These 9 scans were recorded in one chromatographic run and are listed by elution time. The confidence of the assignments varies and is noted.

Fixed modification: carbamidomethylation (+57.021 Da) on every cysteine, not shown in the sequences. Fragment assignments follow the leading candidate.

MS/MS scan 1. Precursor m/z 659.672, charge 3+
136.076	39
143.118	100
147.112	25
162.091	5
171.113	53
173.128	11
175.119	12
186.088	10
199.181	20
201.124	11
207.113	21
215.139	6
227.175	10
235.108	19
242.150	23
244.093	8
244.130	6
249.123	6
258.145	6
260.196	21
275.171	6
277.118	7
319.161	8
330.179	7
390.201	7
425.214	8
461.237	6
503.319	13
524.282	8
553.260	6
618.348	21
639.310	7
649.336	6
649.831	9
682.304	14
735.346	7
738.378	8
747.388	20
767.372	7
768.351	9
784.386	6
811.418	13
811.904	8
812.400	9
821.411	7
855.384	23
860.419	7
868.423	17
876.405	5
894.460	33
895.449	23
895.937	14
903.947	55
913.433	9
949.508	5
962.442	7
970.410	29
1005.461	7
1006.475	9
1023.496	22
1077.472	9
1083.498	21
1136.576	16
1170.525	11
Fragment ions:
y1 147.112
y2 260.196
y5 503.319
y6 618.348
y7 747.388
y8 894.460
y9 1023.496
y10 1136.576
y15 2+ 868.423
y16 2+ 903.947
b2 171.113
b3 242.150
y4-NH3 2+ 215.139
y9-NH3 1006.475
a2 143.118
internal-AN 186.088
internal-QD 244.093
internal-DK 244.130
internal-EF-CO 249.123
internal-EF 277.118
internal-LEF 390.201
Call: AVANNQDKLEFEDGSVLK - high
Modified residues: none
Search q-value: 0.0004
Protein's organism: Mus musculus
Measured neutral mass: 1975.994 Da
Termini: one end was not made by the enzyme

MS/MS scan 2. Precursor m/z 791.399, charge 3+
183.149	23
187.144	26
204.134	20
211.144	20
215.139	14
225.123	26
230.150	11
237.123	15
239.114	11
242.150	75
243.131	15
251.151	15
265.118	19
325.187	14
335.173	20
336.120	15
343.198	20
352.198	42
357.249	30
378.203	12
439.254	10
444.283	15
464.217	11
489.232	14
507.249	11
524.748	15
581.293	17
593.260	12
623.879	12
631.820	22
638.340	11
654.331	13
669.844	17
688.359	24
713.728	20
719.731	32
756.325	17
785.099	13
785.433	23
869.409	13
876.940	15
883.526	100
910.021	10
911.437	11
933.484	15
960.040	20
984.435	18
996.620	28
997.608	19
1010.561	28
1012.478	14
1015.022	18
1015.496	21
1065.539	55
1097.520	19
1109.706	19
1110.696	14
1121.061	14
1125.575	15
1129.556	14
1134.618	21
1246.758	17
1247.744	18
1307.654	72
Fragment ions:
y2 204.134
y3 335.173
y4 464.217
y5 593.260
y6 756.325
y7 869.409
y8 984.435
y9 1097.520
y11 1307.654
y11 2+ 654.331
y15 2+ 876.940
y16 2+ 933.484
y17 2+ 1015.022
y18 2+ 1065.539
b2 242.150
b3 343.198
y19-NH3 2+ 1121.061
b2-NH3 225.123
b3-H2O 325.187
b4-NH3 489.232
internal-TYL 378.203
internal-PIID 439.254
internal-TYLE 507.249
Call: IQTYLESTKPIIDLYEEMGK selected as M+1 - fairly high
Modified residues: none
Protein's organism: Mus musculus
Measured neutral mass: 2371.175 Da (M+1 peak)

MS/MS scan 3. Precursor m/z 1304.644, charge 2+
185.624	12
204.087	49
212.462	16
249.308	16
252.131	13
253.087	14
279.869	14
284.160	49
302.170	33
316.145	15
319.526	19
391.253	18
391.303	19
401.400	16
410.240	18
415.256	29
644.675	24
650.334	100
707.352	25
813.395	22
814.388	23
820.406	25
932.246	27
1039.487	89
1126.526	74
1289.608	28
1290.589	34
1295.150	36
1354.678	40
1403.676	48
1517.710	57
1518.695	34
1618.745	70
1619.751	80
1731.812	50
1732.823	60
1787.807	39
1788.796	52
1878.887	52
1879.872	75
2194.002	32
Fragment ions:
y6 650.334
y7 813.395
y9 1039.487
y10 1126.526
y11 1289.608
y13 1517.710
y14 1618.745
y15 1731.812
y16 1878.887
y19 2194.002
b3 302.170
b4 415.256
b3-H2O 284.160
y14 iso1 1619.751
y15 iso1 1732.823
Call: STLIN[Deamidated]SLFLTDLYSPEYPGPSHR - very low
Measured neutral mass: 2607.273 Da

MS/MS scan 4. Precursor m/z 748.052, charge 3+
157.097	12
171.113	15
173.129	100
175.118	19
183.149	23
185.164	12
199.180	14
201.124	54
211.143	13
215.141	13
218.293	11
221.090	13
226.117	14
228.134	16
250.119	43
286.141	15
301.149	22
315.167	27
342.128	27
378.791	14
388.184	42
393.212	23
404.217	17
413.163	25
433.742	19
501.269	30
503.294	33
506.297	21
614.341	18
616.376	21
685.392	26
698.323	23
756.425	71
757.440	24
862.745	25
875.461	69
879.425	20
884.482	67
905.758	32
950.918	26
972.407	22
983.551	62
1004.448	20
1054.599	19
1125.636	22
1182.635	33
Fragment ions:
y3 301.149
y4 388.184
y5 501.269
y6 614.341
y7 685.392
y8 756.425
y9 884.482
y10 983.551
y11 1054.599
y12 1125.636
y13 1182.635
b2 201.124
b3 315.167
y2-H2O 226.117
y9-H2O 2+ 433.742
b9-H2O 879.425
a2 173.129
internal-AV 171.113
internal-YG 221.090
internal-IN 228.134
internal-PDE 342.128
Call: SINPDEAVAYGAAVQAAILSGD[Dehydrated]K - fairly high
Modified residues: dehydration on D22
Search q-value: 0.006
Protein's organism: Mus musculus
Measured neutral mass: 2241.134 Da

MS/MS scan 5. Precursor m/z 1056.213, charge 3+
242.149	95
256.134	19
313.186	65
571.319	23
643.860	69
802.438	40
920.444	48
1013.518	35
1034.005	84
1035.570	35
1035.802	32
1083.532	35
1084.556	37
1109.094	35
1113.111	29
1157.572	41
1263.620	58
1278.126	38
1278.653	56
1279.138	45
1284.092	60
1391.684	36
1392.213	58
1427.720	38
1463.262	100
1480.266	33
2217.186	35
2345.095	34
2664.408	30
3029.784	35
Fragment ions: none
Call: none found
Measured neutral mass: 3165.617 Da

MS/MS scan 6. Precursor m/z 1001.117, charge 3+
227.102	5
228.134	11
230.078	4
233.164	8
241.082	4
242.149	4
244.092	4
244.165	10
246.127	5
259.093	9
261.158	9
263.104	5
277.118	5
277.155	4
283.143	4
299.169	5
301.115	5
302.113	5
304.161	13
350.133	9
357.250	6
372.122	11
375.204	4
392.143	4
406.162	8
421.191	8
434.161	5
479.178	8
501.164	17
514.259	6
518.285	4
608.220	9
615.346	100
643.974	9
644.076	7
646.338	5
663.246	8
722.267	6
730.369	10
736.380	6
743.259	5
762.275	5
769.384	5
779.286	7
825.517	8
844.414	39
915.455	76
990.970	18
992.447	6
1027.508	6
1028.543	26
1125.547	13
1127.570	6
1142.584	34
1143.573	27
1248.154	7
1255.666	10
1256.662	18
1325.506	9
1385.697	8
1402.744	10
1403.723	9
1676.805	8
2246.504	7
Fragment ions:
y2 304.161
y4 518.285
y5 615.346
y6 730.369
y7 844.414
y8 915.455
y9 1028.543
y10 1142.584
y11 1255.666
y12 1402.744
b3 350.133
b4 479.178
b5 608.220
b6 722.267
b7 779.286
b12 1325.506
y5-H2O 2+ 299.169
y10-NH3 1125.547
y12-NH3 1385.697
internal-LN 228.134
internal-DN 230.078
internal-LF-CO 233.164
internal-EE-H2O 241.082
internal-EN 244.092
internal-EE 259.093
internal-LF 261.158
internal-DF 263.104
internal-FE 277.118
internal-ENG 301.115
internal-FLN 375.204
internal-DFE 392.143
internal-FEE 406.162
internal-CLF 421.191
y11 iso1 1256.662
Call: SDFEENGSMDNVCLFLNLANDPTIER selected as M+1 - medium / SDFEENGSMDNVCLFLN[Deamidated]LANDPTIER - very low
A deamidated peptide is hard to tell from a heavier isotope of the unmodified one.
Protein's organism: Mus musculus
Measured neutral mass: 3000.329 Da (M+1 peak)

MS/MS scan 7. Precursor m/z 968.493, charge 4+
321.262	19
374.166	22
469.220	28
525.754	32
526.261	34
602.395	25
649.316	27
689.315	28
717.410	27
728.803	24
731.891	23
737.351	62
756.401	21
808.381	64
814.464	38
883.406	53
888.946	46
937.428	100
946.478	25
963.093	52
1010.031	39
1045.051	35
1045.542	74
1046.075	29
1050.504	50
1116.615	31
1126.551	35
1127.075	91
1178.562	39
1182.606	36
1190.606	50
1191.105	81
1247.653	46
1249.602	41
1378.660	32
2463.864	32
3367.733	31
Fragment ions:
y6 602.395
y7 717.410
y8 814.464
y11 1116.615
y17 2+ 888.946
y19 2+ 1010.031
y20 2+ 1045.542
y21 2+ 1127.075
y22 2+ 1191.105
y23 2+ 1247.653
b6 737.351
b7 808.381
b8 937.428
b8 2+ 469.220
b9 1050.504
b9 2+ 525.754
b10 1178.562
b11 1249.602
y22-NH3 2+ 1182.606
Call: VHEEEIAELQAQIQYAQ[Deamidated]ISVEMDVSSKPDLSAALK - medium / VHEEEIAELQAQIQYAQISVEMDVSSKPDLSAALK selected as M+1 - very low
A deamidated peptide is hard to tell from a heavier isotope of the unmodified one.
Measured neutral mass: 3869.943 Da

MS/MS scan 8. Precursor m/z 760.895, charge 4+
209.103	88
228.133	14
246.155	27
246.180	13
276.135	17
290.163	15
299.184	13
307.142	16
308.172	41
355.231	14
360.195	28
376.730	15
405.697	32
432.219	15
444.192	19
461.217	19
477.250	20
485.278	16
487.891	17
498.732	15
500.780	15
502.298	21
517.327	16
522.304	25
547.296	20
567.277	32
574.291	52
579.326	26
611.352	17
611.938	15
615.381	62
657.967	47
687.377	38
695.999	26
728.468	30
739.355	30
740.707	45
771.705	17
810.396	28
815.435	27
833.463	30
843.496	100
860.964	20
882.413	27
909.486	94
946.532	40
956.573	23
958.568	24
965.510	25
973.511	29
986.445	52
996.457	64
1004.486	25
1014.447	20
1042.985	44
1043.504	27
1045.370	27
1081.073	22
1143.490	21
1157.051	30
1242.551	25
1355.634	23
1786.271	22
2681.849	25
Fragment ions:
y2 246.180
y4 502.298
y5 615.381
y6 728.468
y7 843.496
y8 956.573
y15 2+ 860.964
y16 2+ 909.486
y17 2+ 973.511
b2 209.103
b3 308.172
b5 522.304
b6 579.326
b6 2+ 290.163
b7 739.355
b8 810.396
b8 2+ 405.697
b10 996.457
b10 2+ 498.732
b19 2+ 986.445
b20 2+ 1042.985
b22 2+ 1157.051
y4-NH3 485.278
b9-H2O 2+ 432.219
internal-VQ 228.133
internal-ILQ 355.231
Call: AHVTLGCAADVQPVQTGLDLLDILQQVK with a calcium ion in place of two protons (+37.947 Da); the site is not settled - fairly high
Protein's organism: Mus musculus
Measured neutral mass: 3039.551 Da

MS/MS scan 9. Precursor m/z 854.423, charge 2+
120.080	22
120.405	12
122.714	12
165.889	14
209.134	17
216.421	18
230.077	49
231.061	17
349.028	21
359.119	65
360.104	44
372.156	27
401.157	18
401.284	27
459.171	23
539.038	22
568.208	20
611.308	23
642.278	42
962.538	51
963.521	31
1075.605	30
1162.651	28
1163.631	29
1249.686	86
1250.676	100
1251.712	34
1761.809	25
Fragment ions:
y3 401.284
y8 962.538
y9 1075.605
y10 1162.651
y11 1249.686
b2 231.061
b3 360.104
b4 459.171
imm. F 120.080
Call: N[Deamidated]DEVSSLDAFLDLIR - fairly high
Modified residues: deamidation on N1
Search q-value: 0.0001
Protein's organism: Mus musculus
Measured neutral mass: 1706.831 Da

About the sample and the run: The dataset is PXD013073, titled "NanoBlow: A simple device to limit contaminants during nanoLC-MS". Sample: Mus musculus. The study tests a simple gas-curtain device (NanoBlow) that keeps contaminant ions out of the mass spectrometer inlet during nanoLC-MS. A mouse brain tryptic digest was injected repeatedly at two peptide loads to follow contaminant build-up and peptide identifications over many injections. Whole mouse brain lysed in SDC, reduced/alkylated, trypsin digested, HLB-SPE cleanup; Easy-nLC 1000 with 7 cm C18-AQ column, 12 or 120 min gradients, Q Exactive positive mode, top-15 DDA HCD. Conditions of this sample: material: brain tryptic digest; dose: 100 ng peptide injected. Digestion protease: trypsin. Fragmentation: HCD; instrument: Q Exactive.